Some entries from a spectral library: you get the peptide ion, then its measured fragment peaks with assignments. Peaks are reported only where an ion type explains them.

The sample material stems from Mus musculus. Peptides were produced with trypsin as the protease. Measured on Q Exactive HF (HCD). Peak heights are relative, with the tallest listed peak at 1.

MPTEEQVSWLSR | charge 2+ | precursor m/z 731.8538
175.119,0.55 (y1)
201.105,0.32 (a2)
229.099,0.16 (b2)
245.127,0.21 (y2-NH3)
262.152,0.31 (y2)
310.140,0.24 (int PTE-H2O)
328.150,0.24 (int PTE)
330.146,0.38 (b3)
375.236,0.30 (y3)
457.189,0.23 (int PTEE)
561.309,0.53 (y4)
585.254,0.17 (int PTEEQ)
648.346,1.00 (y5)
666.331,0.47 (y11²⁺)
747.414,0.69 (y6)
875.472,0.66 (y7)
1004.514,0.59 (y8)
1133.558,0.49 (y9)
1234.603,0.62 (y10)
1331.661,0.25 (y11)
P(correct): 0.99

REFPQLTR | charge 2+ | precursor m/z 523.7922
120.081,0.48 (Imm-F)
157.109,0.13 (y1-H2O)
158.092,0.24 (y1-NH3)
175.119,1.00 (y1)
259.140,0.13 (y2-NH3)
269.124,0.13 (b2-NH3)
286.150,0.18 (b2)
433.219,0.12 (b3)
515.278,0.37 (precursor-NH3²⁺)
614.364,0.13 (y5)
658.333,0.16 (b5)
761.430,0.18 (y6)
890.471,0.26 (y7)
P(correct): 0.99

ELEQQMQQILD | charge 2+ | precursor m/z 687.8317
215.139,0.62 (a2)
225.123,0.43 (b2-H2O)
229.118,0.93 (y2-H2O)
243.133,0.47 (b2)
247.129,1.00 (y2)
342.204,0.18 (y3-H2O)
354.165,0.28 (b3-H2O)
368.155,0.25 (int EQQ-H2O)
371.191,0.23 (int LEQ)
386.166,0.19 (int EQQ)
388.164,0.40 (int QQM)
482.225,0.20 (b4-H2O)
516.224,0.23 (int QQMQ)
610.287,0.35 (b5-H2O)
628.301,0.38 (b5)
741.319,0.28 (b6-H2O)
759.331,0.29 (b6)
887.399,0.21 (b7)
1015.454,0.22 (b8)
P(correct): 0.99

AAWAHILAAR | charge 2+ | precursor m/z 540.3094
143.082,0.43 (b2)
158.092,0.18 (y1-NH3)
159.092,1.00 (Imm-W)
175.119,0.84 (y1)
329.160,0.21 (b3)
340.714,0.29 (y6²⁺)
376.232,0.16 (y7²⁺)
430.278,0.40 (y4)
543.363,0.39 (y5)
680.421,0.40 (y6)
751.460,0.28 (y7)
P(correct): 0.99